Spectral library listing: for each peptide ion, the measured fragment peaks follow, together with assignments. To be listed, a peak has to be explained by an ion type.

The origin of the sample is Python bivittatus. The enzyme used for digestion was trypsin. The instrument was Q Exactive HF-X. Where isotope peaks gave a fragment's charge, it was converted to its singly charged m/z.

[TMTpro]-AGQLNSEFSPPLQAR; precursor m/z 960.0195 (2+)
175.12	10	y1
246.16	2	y2
305.21	6	whole tag
348.26	4	a1
376.25	12	b1
433.27	3	b2
436.26	3	int. PPLQ
533.34	2	a3
561.33	9	b3
584.35	2	y5
664.38	9	y6-NH3
674.42	6	b4
681.40	17	y6
768.44	6	y7
788.46	6	b5
875.49	2	b6
915.51	11	y8
1004.53	6	b7
1044.55	3	y9
1131.58	7	y10
1151.60	5	b8
1210.64	2	a9
1220.62	3	b9-H2O
1228.60	2	y11-NH3
1238.63	9	b9
1245.62	10	y11
1358.71	8	y12
1486.77	2	y13
1543.79	12	y14
1919.03	100	precursor
ID confidence: 99%

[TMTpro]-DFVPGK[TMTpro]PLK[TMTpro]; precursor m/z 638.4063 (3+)
120.08	14	imm(F)
305.21	37	whole tag
420.24	48	b1
451.32	64	y1
539.31	11	a2
564.40	15	y2
567.31	54	b2
587.38	23	int. PGK[TMTpro]
661.46	92	y3
666.38	77	b3
797.52	6	int. PGK[TMTpro]PL
1224.76	6	a6
1247.83	100	y6
1252.75	31	b6
1346.90	5	y7
1434.89	4	a8
1462.89	6	b8
1493.97	6	y8
ID confidence: 99%

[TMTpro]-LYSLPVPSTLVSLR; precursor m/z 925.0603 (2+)
112.09	2	imm(R-NH3)
136.08	4	imm(Y)
175.12	12	y1
288.20	2	y2
305.21	13	whole tag
375.23	2	y3
390.30	10	a1
399.22	3	int. PSTL
418.30	30	b1
498.29	2	int. PSTLV
581.36	11	b2
640.40	2	a3
650.38	5	b3-H2O
668.39	20	b3
753.48	5	a4
763.47	6	b4-H2O
781.48	19	b4
855.49	2	y8-NH3
872.52	13	y8
916.05	2	precursor-H2O(2+)
977.60	12	b6
1051.61	2	y10-NH3
1068.64	53	y10
1181.72	9	y11
1268.76	15	y12
1431.82	29	y13
1849.11	100	precursor
ID confidence: 99%

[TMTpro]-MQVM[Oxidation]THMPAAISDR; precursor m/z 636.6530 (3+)
110.07	51	imm(H)
158.09	2	y1-NH3
169.10	3	int. PA
175.12	25	y1
211.12	8	int. TH-CO
239.11	3	int. TH
240.13	7	int. PAA
269.11	4	int. HM
305.21	2	whole tag
353.22	3	int. PAAI
360.15	2	y3-NH3
377.18	3	y3
436.25	8	b1
490.26	3	y4
536.32	2	a2
561.30	4	y5
564.31	22	b2
632.34	6	y6
663.38	26	b3
664.31	2	y12-NH3(2+)
711.38	3	y7-H2O
712.36	4	y7-NH3
729.39	100	y7
746.42	9	b4-CH4SO
810.42	15	b4
847.47	15	b5-CH4SO
860.43	24	y8
893.45	6	b5-H2O
911.46	15	b5
984.52	10	b6-CH4SO
997.49	10	y9
1020.53	17	a6
1030.51	4	b6-H2O
1048.52	11	b6
1098.54	6	y10
1115.57	2	b7-CH4SO
1151.57	2	a7
1179.56	2	b7
1181.57	6	y11-CH4SO
1280.64	2	y12-CH4SO
1907.95	3	precursor
ID confidence: 99%

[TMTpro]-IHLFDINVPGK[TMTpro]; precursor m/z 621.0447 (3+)
110.07	10	imm(H)
120.08	5	imm(F)
155.08	1	int. PG
201.12	2	int. DI-CO
228.13	2	int. IN
229.12	1	int. DI
233.16	1	int. LF-CO
251.15	2	int. HL
261.16	1	int. LF
263.10	2	int. FD
305.21	6	whole tag
343.16	1	int. DIN
376.19	4	int. LFD
390.30	3	a1
418.30	18	b1
451.32	15	y1
465.77	52	b5(2+)
490.23	2	int. FDIN
508.34	21	y2
513.25	2	int. HLFD
527.36	7	a2
555.36	62	b2
587.38	1	y3-H2O
605.39	100	y3
640.45	5	a3
668.44	38	b3
704.46	4	y4
787.51	5	a4
815.51	14	b4
818.51	2	y5
930.54	5	b5
1015.63	14	a6
1043.62	12	b6
1129.67	4	a7
1139.65	2	b7-H2O
1157.66	28	b7
ID confidence: 99%